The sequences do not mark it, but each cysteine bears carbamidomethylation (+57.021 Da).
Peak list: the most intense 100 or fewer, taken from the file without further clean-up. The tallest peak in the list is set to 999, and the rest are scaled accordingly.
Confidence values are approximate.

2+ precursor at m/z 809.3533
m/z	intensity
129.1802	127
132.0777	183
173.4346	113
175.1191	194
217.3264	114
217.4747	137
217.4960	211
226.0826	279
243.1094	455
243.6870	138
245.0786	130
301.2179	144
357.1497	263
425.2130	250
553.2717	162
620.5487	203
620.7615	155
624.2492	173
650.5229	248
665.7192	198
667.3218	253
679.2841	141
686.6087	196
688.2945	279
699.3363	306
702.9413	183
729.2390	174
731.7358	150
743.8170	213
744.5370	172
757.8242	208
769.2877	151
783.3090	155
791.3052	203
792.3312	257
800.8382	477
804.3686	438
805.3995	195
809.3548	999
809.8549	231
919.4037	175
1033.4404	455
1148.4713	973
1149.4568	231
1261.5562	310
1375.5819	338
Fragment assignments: 175.1191 y1+, 226.0826 b2-NH3+, 243.1094 b2+, 357.1497 b3+, 425.2130 y3+, 553.2717 y4+, 667.3218 y5+, 679.2841 y11-H2O++, 688.2945 y11++, 743.8170 y12-NH3++, 800.8382 p-NH3++, 804.3686 y6+, 809.3548 p++, 809.8549 p++ iso1, 919.4037 y7+, 1033.4404 y8+, 1148.4713 y9+, 1261.5562 y10+, 1375.5819 y11+
Match: NQNIDNDHNQSYR
Assignment confidence: very strong
Modifications: none; Calculated monoisotopic mass: 1616.6928 Da; Precursor mass error: -0.4 ppm; Share of listed intensity explained: 59%; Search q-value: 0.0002; From protein: TonB-dependent receptor domain protein (PBR_2766, D8DZ53); Position in protein: 402-414; Order taken from the database: N1-Q2, S11-Y12

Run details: The origin of the sample is Segatella baroniae B14. The sample: strain: B14; material: cells; medium: M2-B. Protein digestion was performed with trypsin. Instrument = Q Exactive HF; fragmentation = HCD.